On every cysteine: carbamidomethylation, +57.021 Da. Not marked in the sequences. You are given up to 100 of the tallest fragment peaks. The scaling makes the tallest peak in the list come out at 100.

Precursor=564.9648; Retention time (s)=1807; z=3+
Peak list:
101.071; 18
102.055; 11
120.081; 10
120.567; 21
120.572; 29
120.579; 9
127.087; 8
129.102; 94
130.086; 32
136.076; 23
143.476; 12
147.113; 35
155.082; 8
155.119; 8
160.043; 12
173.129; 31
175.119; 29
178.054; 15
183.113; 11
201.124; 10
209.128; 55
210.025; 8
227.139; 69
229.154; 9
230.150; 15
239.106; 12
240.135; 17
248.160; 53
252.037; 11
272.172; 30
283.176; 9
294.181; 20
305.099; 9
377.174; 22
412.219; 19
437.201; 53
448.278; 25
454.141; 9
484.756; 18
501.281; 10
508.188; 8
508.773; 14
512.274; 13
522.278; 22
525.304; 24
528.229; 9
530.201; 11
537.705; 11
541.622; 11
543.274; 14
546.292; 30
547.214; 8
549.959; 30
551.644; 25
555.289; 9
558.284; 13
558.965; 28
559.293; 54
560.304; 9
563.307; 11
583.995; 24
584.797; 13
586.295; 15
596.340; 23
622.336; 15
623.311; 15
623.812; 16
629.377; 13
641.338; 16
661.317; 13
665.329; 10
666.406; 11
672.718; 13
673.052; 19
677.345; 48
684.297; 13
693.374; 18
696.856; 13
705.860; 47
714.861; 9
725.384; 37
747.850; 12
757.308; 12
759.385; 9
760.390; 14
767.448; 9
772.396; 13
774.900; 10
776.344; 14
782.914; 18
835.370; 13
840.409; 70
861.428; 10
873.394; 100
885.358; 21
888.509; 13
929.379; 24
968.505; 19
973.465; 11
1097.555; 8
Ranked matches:
  [+26.0157]-TRDLDLIYNDLSTK: 65%
Assigned peaks:
m/z 147.113: y_1
m/z 248.160: y_2
m/z 448.278: y_4
m/z 563.307: y_5
m/z 677.345: y_6
m/z 840.409: y_7
m/z 508.773: b_8++
m/z 623.311: b_10++
m/z 129.102: y_1-H2O
m/z 130.086: y_1-NH3
m/z 230.150: y_2-H2O
m/z 696.856: y_12-NH3++
m/z 774.900: y_13-NH3++
m/z 714.861: b_12-NH3++
m/z 558.965: precursor-H2O+++
m/z 559.293: precursor-NH3+++
m/z 136.076: imm Y
m/z 623.812: b_10++ isotope

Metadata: The proteins had been digested by trypsin. Spectrometer: Orbitrap Ascend.